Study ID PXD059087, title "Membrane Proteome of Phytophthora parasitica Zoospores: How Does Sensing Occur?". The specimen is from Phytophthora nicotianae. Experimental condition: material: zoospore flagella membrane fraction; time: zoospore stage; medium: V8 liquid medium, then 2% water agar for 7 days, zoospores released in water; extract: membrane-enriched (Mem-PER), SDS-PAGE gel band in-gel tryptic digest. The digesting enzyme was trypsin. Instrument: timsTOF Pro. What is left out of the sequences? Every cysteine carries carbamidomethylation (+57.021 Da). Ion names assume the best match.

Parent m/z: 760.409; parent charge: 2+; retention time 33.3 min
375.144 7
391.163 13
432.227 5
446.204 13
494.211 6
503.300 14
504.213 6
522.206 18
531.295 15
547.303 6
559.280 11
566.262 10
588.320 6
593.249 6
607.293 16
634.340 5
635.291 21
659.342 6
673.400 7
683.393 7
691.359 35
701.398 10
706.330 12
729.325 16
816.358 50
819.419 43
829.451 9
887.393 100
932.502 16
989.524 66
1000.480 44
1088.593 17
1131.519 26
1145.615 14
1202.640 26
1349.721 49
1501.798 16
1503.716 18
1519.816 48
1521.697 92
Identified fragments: y10 (989.524), y14 (1349.721), parent (1519.816), y8 (819.419), y7 (691.359), y13 (1202.640), y11 (1088.593), y9 (932.502), b6 (531.295), y12 (1145.615), a6 (503.300), b8 (701.398), b9 (829.451), b8-H2O (683.393), y5 (547.303), b7 (588.320), y6 (634.340), b5 (432.227)
Match: GLFGGVGLQGSGIMAR - 0.99
PTMs: none
Monoisotopic mass: 1518.7977 Da
Bonds covered: 10 of 15
Observed mass: 1518.803 Da
Further peaks fit a co-eluting peptide: FGGEMIASYFDER [z=2] - b4 (391.163), b5 (522.206), y4 (566.262), b6 (635.291), b7 (706.330), y5 (729.325), y6 (816.358), y7 (887.393), y8 (1000.480), y9 (1131.519)